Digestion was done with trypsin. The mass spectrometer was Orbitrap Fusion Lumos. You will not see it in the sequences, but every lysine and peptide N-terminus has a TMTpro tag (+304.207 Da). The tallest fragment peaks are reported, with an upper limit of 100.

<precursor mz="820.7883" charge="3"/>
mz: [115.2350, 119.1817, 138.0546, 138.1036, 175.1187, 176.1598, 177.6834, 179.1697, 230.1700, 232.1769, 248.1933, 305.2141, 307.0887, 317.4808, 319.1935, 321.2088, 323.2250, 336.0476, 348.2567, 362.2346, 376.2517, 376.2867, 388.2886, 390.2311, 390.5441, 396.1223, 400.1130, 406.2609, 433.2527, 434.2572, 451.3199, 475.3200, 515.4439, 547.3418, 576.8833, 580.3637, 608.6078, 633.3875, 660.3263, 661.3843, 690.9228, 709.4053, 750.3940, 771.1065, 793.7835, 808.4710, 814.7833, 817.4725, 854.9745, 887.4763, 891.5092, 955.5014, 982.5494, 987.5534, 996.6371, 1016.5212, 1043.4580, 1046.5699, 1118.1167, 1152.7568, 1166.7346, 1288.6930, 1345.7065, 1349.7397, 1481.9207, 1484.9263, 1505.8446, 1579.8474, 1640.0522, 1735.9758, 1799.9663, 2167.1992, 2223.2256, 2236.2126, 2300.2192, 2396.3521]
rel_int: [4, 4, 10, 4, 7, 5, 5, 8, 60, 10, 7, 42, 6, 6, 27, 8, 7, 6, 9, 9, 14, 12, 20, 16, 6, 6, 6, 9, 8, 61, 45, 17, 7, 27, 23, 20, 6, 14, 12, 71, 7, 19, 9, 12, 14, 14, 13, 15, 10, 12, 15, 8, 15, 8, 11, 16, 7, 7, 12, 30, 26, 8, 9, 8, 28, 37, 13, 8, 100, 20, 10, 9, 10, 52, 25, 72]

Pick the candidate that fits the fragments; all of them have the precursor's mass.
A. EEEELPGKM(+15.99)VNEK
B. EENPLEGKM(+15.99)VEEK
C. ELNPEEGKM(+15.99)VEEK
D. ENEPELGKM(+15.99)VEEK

Chosen: C (ELNPEEGKM(+15.99)VEEK).

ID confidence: 99%
Fragment annotation: 661.3843 b3 | 434.2572 b1 | 451.3199 y1 | 305.2141 tag ion | 547.3418 b2 | 580.3637 y2 | 1735.9758 y10-64 | 709.4053 y3 | 1016.5212 b6 | 891.5092 y5-64 | 633.3875 a3 | 808.4710 y4 | 814.7833 p-18^3 | 1505.8446 b8 | 887.4763 b5 | 1799.9663 y10 | 406.2609 a1 | 955.5014 y5